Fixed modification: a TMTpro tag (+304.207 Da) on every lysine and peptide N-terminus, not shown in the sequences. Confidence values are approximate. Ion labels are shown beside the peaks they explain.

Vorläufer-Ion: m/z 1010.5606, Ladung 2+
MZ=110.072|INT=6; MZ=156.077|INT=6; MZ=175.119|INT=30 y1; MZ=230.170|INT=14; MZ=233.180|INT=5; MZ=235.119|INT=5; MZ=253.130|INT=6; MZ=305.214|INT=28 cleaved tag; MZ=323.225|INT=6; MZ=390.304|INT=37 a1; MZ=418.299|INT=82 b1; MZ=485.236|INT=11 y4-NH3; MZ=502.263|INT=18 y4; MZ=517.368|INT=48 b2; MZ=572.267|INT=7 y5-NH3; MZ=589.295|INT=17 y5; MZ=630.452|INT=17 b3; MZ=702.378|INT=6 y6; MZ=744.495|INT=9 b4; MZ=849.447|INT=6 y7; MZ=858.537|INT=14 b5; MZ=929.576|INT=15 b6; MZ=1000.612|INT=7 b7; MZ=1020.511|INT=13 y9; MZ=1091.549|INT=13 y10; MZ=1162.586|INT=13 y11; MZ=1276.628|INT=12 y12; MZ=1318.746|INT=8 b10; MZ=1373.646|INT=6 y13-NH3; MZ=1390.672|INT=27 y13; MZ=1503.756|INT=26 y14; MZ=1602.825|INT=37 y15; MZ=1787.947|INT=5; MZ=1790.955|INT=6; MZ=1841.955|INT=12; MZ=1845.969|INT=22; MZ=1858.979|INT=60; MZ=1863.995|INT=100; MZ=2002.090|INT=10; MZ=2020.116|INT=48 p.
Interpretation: IVINNAAGNFISPTER 0.99
Mods: only the fixed ones | Molecular formula: C83[13C]7H147N23[15N]2O27 | Precursor mass error: -0.4 ppm | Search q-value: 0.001 | Protein: 2,4-dienoyl-CoA reductase [(3E)-enoyl-CoA-producing], mitochondrial (DECR1, Q16698) | Species: Homo sapiens | Observed mass: 2019.107 Da | Cleavage: one end was not made by the enzyme | Residues whose order the peaks leave open: G8-N9, P13-E15

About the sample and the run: The specimen is from Homo sapiens. Peptides were produced with trypsin as the protease. The experiment used Q Exactive HF-X as its mass spectrometer. Multiply charged fragments may be listed at their singly charged m/z, since the data were charge-deconvoluted.